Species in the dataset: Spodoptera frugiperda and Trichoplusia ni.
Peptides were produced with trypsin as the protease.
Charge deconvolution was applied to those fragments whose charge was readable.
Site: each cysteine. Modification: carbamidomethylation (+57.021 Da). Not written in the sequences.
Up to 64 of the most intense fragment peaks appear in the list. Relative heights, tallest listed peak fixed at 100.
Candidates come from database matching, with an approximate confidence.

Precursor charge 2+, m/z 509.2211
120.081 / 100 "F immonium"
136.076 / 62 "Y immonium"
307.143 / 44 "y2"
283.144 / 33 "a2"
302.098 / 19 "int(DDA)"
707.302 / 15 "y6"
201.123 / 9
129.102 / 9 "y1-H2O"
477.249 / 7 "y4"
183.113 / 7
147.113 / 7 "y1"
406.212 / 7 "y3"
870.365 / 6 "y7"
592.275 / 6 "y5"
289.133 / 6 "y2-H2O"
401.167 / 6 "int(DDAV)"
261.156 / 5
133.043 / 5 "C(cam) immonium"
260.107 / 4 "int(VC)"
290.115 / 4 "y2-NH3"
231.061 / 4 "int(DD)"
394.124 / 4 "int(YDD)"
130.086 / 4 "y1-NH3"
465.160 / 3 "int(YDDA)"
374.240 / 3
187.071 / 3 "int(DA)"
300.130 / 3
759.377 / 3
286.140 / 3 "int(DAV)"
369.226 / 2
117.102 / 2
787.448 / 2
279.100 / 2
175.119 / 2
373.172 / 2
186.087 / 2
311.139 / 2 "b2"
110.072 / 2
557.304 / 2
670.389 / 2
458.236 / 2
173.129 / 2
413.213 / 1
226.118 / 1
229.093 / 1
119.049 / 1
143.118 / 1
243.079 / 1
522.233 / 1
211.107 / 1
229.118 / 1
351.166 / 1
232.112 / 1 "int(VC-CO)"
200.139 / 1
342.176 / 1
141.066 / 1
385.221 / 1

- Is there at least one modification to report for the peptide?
  The answer is no.

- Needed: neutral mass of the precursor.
  Neutral mass: 1016.428 Da; formula: (m/z − 1.00728) × 2.

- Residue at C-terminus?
  Lysine (K)

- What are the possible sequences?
  FYDDAVCK 0.99

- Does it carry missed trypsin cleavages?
  None present.